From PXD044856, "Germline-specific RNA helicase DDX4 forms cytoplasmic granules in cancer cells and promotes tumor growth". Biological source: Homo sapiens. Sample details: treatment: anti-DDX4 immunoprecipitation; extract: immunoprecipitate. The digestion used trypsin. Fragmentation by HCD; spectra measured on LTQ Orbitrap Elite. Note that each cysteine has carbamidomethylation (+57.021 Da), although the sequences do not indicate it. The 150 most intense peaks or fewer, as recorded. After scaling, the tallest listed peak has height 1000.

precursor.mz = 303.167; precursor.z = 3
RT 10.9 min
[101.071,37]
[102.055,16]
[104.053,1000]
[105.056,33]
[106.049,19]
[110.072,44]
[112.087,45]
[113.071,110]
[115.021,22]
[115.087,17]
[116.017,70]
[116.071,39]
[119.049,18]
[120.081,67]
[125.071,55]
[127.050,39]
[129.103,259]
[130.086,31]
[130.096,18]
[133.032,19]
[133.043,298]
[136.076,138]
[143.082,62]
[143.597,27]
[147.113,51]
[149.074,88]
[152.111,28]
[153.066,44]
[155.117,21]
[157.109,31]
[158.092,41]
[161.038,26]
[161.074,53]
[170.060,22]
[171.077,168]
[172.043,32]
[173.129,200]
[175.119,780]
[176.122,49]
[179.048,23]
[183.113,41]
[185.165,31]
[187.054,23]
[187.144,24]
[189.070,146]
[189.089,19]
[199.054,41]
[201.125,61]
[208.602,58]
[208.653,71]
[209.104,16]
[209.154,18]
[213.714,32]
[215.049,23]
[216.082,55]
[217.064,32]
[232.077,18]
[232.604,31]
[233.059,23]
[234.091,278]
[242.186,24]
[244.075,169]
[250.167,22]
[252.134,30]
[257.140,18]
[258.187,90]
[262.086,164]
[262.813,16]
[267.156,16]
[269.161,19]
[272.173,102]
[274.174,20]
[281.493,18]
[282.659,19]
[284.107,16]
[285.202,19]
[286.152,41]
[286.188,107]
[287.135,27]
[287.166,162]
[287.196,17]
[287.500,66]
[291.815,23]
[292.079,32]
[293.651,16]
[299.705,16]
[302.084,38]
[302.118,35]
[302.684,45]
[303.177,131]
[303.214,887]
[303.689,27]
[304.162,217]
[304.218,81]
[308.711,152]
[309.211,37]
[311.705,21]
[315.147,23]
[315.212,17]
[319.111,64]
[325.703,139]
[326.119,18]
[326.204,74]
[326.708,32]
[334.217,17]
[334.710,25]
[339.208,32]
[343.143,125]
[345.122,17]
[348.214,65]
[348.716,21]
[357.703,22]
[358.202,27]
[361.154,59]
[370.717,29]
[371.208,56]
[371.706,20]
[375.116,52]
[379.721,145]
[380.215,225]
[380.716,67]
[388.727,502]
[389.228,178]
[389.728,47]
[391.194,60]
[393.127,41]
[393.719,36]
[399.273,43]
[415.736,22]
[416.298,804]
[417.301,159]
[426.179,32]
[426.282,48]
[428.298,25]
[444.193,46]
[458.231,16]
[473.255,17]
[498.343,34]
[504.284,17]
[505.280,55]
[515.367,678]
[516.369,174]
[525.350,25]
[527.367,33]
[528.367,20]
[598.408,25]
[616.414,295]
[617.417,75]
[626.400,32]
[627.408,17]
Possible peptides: {"MCTVIKR": "very high"}
PTMs: only the fixed ones
Formula: C37H70N12O10S2
Calculated mass: 906.4779 Da
Explained intensity: 58%
Backbone bonds with an ion: 6 of 6
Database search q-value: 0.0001
Species: Homo sapiens
Order not shown by the fragments: none
Labelled peaks: 104.053 [immonium M] | 416.298 [y(3)] | 175.119 [y(1)] | 515.367 [y(4)] | 388.727 [y(6)++] | 133.043 [immonium C(cam)] | 616.414 [y(5)] | 234.091 [CT-CO internal] | 380.215 [y(6)-NH3++] | 173.129 [TV-CO internal] | 389.228 [y(6)++ M+1] | 516.369 [y(4) M+1] | 244.075 [CT-H2O internal] | 262.086 [CT internal] | 417.301 [y(3) M+1] | 308.711 [y(5)++] | 379.721 [y(6)-H2O++] | 343.143 [CTV-H2O internal] | 286.188 [y(2)-NH3] | 258.187 [y(4)++] | 617.417 [y(5) M+1] | 208.653 [y(3)++] | 380.716 [y(6)-NH3++ M+1] | 201.125 [TV internal] | 361.154 [CTV internal] | 375.116 [b(3)-H2O] | 176.122 [y(1) M+1] | 389.728 [y(6)++ M+2] | 112.087 [immonium R-NH3] | 399.273 [y(3)-NH3] | 158.092 [y(1)-NH3] | 393.127 [b(3)] | 183.113 [TV-H2O internal] | 309.211 [y(5)++ M+1] | 498.343 [y(4)-NH3] | 105.056 [immonium M M+1] | 292.079 [b(2)] | 157.109 [y(1)-H2O] | 152.111 [y(2)++] | 143.597 [y(2)-NH3++] | 598.408 [y(5)-H2O] | 242.186 [IK internal] | 285.202 [y(2)-H2O] | 209.154 [y(3)++ M+1] | 299.705 [y(5)-H2O++]